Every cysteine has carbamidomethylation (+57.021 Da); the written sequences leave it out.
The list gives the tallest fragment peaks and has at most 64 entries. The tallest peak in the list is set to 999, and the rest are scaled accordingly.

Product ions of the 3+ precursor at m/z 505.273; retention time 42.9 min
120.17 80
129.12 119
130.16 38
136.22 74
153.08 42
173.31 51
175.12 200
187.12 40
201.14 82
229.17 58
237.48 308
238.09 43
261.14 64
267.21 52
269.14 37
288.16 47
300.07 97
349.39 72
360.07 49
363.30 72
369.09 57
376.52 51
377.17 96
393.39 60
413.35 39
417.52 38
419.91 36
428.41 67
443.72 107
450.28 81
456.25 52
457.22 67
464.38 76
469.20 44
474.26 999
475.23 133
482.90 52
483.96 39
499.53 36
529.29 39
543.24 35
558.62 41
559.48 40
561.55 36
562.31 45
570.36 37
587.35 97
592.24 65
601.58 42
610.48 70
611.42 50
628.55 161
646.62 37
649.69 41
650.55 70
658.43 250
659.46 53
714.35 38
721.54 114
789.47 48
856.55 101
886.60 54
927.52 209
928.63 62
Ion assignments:
175.12	y1 +R
377.17	y3 +SD
474.26	y4 +P
237.48	y4++
587.35	y5 +I
658.43	y6 +A
789.47	y7 +M
886.60	y8 +P
443.72	y8++
428.41	b4
529.29	b5 +T
363.30	b7++ +VP
856.55	b8 +M
927.52	b9 +A
464.38	b9++
456.25	y4-H2O
457.22	y4-NH3
570.36	y5-NH3
628.55	b6 or y12-NH3++
475.23	y4 iso1
659.46	y6 iso1
928.63	b9 iso1
Best hit: LKGETVPMAIPSDR
Estimated confidence: 0.99
PTMs: none | Molecular formula: C65H112N18O21S | Theoretical neutral mass: 1512.7970 Da | Share of listed intensity explained: 59% | Cleavages seen: 9 of 13 | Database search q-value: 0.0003 | Source protein: Septum site-determining protein MinD (minD, A0A1S1P9K6) | Location: 245-258 | Observed mass: 1512.797 Da | Order not shown by the fragments: L1-E4, S12-D13

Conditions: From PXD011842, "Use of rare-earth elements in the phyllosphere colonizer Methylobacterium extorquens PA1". The sample was obtained from Methylorubrum extorquens PA1. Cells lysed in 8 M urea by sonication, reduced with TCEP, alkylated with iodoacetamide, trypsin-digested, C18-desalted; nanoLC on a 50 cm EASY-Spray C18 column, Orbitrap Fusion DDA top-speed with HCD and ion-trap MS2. Recorded for this sample: strain: PA1; material: bacterial cells. Digestion of the proteins employed trypsin. Recorded with HCD fragmentation (instrument: Orbitrap Fusion). MS2 resolution: low (0.5 m/z tolerance).